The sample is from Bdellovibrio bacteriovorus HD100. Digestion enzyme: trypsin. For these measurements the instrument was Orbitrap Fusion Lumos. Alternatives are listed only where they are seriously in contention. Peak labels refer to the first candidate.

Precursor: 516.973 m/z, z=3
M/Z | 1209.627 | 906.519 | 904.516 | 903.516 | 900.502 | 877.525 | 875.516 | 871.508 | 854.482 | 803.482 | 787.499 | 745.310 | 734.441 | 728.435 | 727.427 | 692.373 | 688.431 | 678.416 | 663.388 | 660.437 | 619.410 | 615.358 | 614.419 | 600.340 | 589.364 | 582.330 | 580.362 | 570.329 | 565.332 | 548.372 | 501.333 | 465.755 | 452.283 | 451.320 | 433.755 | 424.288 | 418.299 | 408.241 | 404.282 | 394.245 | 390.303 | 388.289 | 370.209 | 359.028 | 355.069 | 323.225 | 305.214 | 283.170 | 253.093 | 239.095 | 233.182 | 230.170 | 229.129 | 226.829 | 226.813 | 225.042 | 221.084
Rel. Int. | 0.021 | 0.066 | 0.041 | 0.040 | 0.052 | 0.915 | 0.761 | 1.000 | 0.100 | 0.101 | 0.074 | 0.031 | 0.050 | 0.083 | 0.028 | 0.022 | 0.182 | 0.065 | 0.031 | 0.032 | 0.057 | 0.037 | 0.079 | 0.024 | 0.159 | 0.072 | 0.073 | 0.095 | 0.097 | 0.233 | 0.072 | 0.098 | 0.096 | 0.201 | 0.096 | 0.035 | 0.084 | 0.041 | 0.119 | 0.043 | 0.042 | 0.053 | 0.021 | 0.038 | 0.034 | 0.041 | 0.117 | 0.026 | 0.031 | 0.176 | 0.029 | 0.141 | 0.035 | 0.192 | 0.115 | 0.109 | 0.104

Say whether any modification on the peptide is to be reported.
Yes. Modification list: a TMTpro tag on the N-terminus, oxidation on M2 and a TMTpro tag on K8.

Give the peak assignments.
451.320: y1+ +K[+304.2071]
548.372: y2+ +P
619.410: y3+ +A
734.441: y4+ +D
418.299: b1+ +[+304.2071]-I
565.332: b2+ +M[+15.9949]
678.416: b3+ +I
408.241: b4++ +H
465.755: b5++ +D
501.333: b2-CH4SO+
614.419: b3-CH4SO+
390.303: a1+
305.214: intact tag

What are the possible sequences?
[+304.2071]-IM[+15.9949]IHDAPK[+304.2071] 99%